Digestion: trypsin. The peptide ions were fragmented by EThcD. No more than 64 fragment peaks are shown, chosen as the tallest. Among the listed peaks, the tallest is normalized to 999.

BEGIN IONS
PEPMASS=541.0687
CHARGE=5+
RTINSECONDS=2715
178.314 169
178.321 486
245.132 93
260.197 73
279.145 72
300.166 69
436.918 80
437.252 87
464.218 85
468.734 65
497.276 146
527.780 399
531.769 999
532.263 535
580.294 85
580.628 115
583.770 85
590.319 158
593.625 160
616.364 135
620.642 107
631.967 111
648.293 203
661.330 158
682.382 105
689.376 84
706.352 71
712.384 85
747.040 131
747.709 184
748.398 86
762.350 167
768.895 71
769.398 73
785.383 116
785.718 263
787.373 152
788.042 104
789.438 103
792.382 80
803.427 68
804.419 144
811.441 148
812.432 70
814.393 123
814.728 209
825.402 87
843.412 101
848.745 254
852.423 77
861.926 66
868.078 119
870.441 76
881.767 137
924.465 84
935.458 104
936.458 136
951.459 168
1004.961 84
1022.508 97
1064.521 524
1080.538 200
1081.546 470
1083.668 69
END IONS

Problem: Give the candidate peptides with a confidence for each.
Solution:
#1 MISDNKHHDAEDIRVDDTHILAR 0.99

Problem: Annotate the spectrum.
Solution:
| m/z | ion |
|---|---|
| 785.718 | z20^3 iso1 |
| 848.745 | c22^3 |
| 814.728 | z21^3 iso1 |
| 648.293 | c11^2 |
| 762.350 | c13^2 |
| 593.625 | c15^3 |
| 590.319 | z10^2 |
| 787.373 | c20^3 |
| 804.419 | z14^2 |
| 747.040 | z19^3 |
| 814.393 | z21^3 |
| 785.383 | z20^3 |
| 580.628 | y15^3 iso1 |
| 631.967 | c16^3 |
| 620.642 | z16^3 |
| 843.412 | c7 |
| 245.132 | b2 |
| 437.252 | y11^3 iso1 |
| 712.384 | y12^2 |
| 464.218 | c4 |
| 580.294 | y15^3 |
| 583.770 | c10^2 |
| 924.465 | z8 |
| 1004.961 | c17^2 |
| 436.918 | y11^3 |
| 769.398 | z13^2 iso1 |
| 706.352 | c6 |
| 768.895 | z13^2 |
| 812.432 | y14^2 |
| 803.427 | y14-H2O^2 |
| 861.926 | z15^2 |